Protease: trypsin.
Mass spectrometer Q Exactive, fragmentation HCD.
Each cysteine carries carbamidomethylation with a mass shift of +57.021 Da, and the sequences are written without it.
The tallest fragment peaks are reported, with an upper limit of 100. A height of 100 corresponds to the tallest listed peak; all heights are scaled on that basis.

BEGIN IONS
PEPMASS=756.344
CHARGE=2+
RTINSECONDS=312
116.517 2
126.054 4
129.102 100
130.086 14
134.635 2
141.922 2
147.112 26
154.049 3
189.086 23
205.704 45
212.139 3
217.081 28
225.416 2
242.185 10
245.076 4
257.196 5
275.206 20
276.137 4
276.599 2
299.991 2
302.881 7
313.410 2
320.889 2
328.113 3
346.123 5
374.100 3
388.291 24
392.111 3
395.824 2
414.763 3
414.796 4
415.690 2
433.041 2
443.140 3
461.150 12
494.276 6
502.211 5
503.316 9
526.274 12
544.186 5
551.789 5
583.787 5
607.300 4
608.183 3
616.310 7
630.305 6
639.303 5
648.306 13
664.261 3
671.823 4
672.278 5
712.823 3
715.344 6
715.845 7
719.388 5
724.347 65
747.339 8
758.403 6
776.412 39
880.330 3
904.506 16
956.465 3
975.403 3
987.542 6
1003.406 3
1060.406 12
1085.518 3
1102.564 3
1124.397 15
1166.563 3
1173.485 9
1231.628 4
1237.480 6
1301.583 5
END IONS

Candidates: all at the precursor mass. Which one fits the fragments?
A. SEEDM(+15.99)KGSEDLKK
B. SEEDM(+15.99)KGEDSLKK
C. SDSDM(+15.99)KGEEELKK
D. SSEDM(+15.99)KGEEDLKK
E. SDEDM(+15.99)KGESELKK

SEEDM(+15.99)KGSEDLKK, labeled A. Tally of matched b and y ions: 19 for A, 17 for B, 6 for C, 8 for D and 6 for E.

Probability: 99%
Fragment annotation: {"147.112": "y(1)", "275.206": "y(2)", "388.291": "y(3)", "503.316": "y(4)", "719.388": "y(6)", "776.412": "y(7)", "904.506": "y(8)", "526.274": "y(9)^2", "1166.563": "y(10)", "583.787": "y(10)^2", "648.306": "y(11)^2", "712.823": "y(12)^2", "217.081": "b(2)", "346.123": "b(3)", "461.150": "b(4)", "608.183": "b(5)", "880.330": "b(8)", "1124.397": "b(10)", "1237.480": "b(11)", "129.102": "y(1)-H2O", "130.086": "y(1)-NH3", "257.196": "y(2)-H2O", "758.403": "y(7)-H2O", "987.542": "y(9)-CH4SO", "494.276": "y(9)-CH4SO^2", "1102.564": "y(10)-CH4SO", "551.789": "y(10)-CH4SO^2", "616.310": "y(11)-CH4SO^2", "639.303": "y(11)-H2O^2", "328.113": "b(3)-H2O", "443.140": "b(4)-H2O", "544.186": "b(5)-CH4SO", "672.278": "b(6)-CH4SO", "1060.406": "b(10)-CH4SO", "1173.485": "b(11)-CH4SO", "1301.583": "b(12)-CH4SO", "189.086": "a(2)", "724.347": "precursor-CH4SO^2", "747.339": "precursor-H2O^2", "242.185": "internal LK", "245.076": "internal ED", "276.137": "internal M(+15.99)K", "374.100": "internal EDM(+15.99)-H2O", "392.111": "internal EDM(+15.99)"}